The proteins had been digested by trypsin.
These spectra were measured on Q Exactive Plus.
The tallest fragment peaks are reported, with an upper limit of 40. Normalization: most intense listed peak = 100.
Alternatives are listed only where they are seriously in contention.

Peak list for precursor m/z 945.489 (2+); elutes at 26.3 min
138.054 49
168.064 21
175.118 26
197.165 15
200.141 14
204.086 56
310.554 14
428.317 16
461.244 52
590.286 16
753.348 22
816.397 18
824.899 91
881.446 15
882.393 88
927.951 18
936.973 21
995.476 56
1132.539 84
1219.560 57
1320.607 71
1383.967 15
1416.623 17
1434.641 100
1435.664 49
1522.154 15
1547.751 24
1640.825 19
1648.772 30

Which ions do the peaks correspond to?
175.118 is y1 +R, 461.244 is y4 +TAN, 590.286 is y5 +E, 753.348 is y6 +Y, 882.393 is y7 +E, 995.476 is y8 +I, 1132.539 is y9 +H, 1219.560 is y10 +S, 1320.607 is y11 +T, 1434.641 is y12 +N, 1547.751 is y13 +I, 1648.772 is y14 +T, 824.899 is y14 2+, 881.446 is y15 2+ +I, 1416.623 is y12-H2O, 816.397 is y14-NH3 2+, 936.973 is p-NH3 2+

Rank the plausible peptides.
KITINTSHIEYETANR
Est. probability: 99%